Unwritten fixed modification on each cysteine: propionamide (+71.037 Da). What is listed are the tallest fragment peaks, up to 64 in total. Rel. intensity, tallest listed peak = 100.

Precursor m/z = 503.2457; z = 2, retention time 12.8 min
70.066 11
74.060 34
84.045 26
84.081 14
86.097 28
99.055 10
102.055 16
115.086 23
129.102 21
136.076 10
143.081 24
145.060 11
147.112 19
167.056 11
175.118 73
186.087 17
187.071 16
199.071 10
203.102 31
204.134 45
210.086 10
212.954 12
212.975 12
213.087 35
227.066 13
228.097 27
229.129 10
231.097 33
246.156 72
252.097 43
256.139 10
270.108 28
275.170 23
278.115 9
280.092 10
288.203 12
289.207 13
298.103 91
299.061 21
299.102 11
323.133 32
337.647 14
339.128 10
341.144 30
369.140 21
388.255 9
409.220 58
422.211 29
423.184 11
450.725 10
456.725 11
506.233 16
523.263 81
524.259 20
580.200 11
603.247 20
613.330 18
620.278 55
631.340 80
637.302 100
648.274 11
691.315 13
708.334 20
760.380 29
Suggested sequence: GSTEEGGLAGK
Probability: 0.99
Also possible: none found
Modifications: none; Formula: C40H68N12O18; Calculated mass: 1004.4775 Da; Precursor error: -0.6 ppm; Intensity explained: 26%; Backbone bonds with an ion: 7 of 10; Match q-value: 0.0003; From protein: Ladinin 1 (LAD1, A0A3S5ZP82); Precursor neutral mass: 1004.477 Da; Order not shown by the fragments: G1-S2, E5-G7
Identified fragments:
74.060  imm(T)
84.045  imm(E-H2O)
84.081  imm(K-NH3)
86.097  imm(L/I)
102.055  imm(E)
129.102  y1-H2O
145.060  b2
147.112  y1
204.134  y2
228.097  b3-H2O
275.170  y3
388.255  y4
422.211  y9-H2O++
613.330  y7-H2O
631.340  y7
760.380  y8

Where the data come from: organism=Bos taurus. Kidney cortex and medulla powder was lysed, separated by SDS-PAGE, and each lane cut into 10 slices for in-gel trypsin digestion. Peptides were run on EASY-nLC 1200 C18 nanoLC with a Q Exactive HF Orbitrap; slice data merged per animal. Experimental condition: strain: German Holstein; material: kidney cortex and medulla; medium: total mixed ration, 15% crude protein. Proteins were proteolysed with trypsin. Data acquired on Q Exactive HF.